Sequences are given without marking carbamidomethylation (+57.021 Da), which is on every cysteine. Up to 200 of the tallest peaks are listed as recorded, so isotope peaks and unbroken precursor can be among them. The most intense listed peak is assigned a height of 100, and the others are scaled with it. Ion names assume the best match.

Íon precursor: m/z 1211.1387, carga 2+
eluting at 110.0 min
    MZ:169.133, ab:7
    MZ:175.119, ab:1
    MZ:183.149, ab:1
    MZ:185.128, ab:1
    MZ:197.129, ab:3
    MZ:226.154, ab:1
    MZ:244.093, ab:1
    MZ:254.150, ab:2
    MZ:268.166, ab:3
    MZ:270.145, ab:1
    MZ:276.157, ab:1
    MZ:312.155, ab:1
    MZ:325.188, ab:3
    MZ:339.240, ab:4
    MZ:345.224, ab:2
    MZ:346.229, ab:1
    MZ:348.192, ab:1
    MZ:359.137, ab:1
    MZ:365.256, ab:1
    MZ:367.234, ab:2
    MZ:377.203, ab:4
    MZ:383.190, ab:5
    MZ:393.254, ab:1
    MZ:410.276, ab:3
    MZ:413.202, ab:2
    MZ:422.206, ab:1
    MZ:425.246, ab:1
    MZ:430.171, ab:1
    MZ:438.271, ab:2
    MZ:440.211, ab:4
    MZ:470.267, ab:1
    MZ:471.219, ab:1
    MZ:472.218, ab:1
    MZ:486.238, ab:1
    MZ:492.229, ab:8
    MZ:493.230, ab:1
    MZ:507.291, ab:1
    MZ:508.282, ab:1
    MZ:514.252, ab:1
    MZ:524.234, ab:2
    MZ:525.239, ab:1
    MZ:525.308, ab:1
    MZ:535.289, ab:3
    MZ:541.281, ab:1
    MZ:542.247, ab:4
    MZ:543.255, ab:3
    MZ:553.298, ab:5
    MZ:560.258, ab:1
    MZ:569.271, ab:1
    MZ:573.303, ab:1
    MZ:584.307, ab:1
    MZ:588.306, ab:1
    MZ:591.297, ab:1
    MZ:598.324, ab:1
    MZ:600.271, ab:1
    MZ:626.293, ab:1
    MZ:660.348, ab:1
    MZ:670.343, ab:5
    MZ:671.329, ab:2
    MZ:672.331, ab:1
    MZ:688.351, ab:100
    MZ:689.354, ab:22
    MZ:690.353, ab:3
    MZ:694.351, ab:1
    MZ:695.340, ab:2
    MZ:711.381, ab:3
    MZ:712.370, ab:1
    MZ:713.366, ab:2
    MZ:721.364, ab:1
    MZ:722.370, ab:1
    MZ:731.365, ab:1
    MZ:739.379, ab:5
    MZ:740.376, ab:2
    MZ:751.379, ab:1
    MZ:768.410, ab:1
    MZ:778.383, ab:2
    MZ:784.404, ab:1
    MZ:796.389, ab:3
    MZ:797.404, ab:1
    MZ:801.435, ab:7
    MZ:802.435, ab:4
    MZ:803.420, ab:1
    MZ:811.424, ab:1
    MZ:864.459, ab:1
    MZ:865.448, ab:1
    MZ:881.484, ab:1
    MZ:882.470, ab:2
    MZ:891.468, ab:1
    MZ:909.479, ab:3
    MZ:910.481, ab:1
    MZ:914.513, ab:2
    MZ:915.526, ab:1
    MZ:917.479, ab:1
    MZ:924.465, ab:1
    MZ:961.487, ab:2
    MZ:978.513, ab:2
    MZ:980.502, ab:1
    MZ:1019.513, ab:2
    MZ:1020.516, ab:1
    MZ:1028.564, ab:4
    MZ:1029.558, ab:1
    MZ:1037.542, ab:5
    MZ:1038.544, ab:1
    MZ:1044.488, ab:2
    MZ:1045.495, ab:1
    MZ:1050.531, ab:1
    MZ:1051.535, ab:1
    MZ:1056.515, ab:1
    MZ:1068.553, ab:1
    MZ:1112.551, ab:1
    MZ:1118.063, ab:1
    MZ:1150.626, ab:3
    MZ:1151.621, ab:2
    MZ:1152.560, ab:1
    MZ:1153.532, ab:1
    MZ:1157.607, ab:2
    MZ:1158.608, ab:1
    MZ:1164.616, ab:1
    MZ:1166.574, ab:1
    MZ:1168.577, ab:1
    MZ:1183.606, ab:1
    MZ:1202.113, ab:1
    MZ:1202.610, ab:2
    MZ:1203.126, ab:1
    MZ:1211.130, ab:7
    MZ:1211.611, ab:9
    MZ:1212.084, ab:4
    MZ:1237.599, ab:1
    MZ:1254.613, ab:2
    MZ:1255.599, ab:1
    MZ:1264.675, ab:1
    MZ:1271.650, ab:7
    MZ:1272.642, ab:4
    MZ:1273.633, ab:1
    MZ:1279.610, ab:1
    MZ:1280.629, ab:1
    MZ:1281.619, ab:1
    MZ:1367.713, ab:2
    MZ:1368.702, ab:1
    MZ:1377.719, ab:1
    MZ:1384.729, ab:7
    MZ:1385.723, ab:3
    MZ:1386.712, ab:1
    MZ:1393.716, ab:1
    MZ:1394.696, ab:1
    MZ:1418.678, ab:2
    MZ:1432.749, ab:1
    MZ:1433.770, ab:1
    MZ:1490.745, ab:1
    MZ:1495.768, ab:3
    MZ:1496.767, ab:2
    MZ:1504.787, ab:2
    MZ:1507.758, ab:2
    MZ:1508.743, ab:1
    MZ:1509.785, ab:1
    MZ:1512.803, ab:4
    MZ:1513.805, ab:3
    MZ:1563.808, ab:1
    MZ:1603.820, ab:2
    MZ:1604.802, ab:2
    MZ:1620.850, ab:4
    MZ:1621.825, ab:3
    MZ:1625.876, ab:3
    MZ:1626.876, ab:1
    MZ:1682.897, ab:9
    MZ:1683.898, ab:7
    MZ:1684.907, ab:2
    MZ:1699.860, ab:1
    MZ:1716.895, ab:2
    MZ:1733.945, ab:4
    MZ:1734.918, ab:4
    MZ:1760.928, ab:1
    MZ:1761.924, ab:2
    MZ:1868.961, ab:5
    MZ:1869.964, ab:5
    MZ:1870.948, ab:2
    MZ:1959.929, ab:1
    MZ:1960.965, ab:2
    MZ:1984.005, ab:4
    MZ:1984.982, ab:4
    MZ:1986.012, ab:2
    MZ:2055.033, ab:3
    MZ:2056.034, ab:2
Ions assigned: y2 +EK (276.157) | y3 +T (377.203) | y4 +D (492.229) | y5 +V (591.297) | y6 +P (688.351) | y7 +I (801.435) | y8 +L (914.513) | y9 +N (1028.564) | y10 +E (1157.607) | y11 +N (1271.650) | y12 +L (1384.729) | y13 +Q (1512.803) | y14 +L (1625.876) | y15 +G (1682.897) | y16 +W (1868.961) | y17 +D (1984.005) | y18 +A (2055.033) | b3 +LGP (268.166) | b4 +V (367.234) | b5 +A (438.271) | b6 +D (553.298) | b7 +W (739.379) | b9 +GL (909.479) | b10 +Q (1037.542) | b11 +L (1150.626) | b12 +N (1264.675) | b13 +E (1393.716) | b14 +N (1507.758) | b15 +L (1620.850) | y6-18 (670.343) | y6-17 (671.329) | y7-17 (784.404) | y11-17 (1254.613) | y12-17 (1367.713) | y13-17 (1495.768) | y19-18^2 (1068.553) | b6-18 (535.289) | b7-18 (721.364) | b8-18 (778.383) | b9-18 (891.468) | b14-17 (1490.745) | b15-17 (1603.820) | b16-17 (1716.895) | a4 (339.240) | a5 (410.276) | a7 (711.381) | a9 (881.484) | precursor-17^2 (1202.610) | precursor^2 (1211.130) | internal-PV-28 (169.133) | internal-PV (197.129) | internal-NE (244.093) | internal-GPV (254.150) | internal-PVD (312.155) | internal-GPVA (325.188) | internal-DWG (359.137) | internal-PVAD (383.190) | internal-PVDT (413.202) | internal-ADWG (430.171) | internal-LNEN (471.219) | internal-VADW (472.218) | internal-PVDTE (542.247) | internal-PVADW (569.271) | internal-PVADWG (626.293) | y4 isotope (493.230) | y6-17 isotope (672.331) | y6 isotope (689.354) | y6 2nd isotope (690.353) | b7-18 isotope (722.370) | b7 isotope (740.376) | y7 isotope (802.435) | b9 isotope (910.481) | b10 isotope (1038.544) | b11 isotope (1151.621) | y10 isotope (1158.608) | y12 isotope (1385.723) | y13-17 isotope (1496.767) | y13 isotope (1513.805) | y14 isotope (1626.876) | y15 isotope (1683.898) | y15 2nd isotope (1684.907) | y16 isotope (1869.964) | y18 isotope (2056.034)
Candidate peptides:
  LGPVADWGLQLNENLIPVDTEK (confidence 0.99)
Chemical formula: C109H173N27O35; Theoretical neutral mass: 2420.2587 Da; Precursor mass error: +1.7 ppm; Matched intensity: 74%; Cleavages seen: 18 of 21; Order taken from the database: L1-P3, E21-K22

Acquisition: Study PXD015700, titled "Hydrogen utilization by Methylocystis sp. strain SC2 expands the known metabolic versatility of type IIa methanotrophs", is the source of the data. The sample was sourced from Methylocystis hydrogenophila. For digestion, trypsin was used. Which instrument? Q Exactive.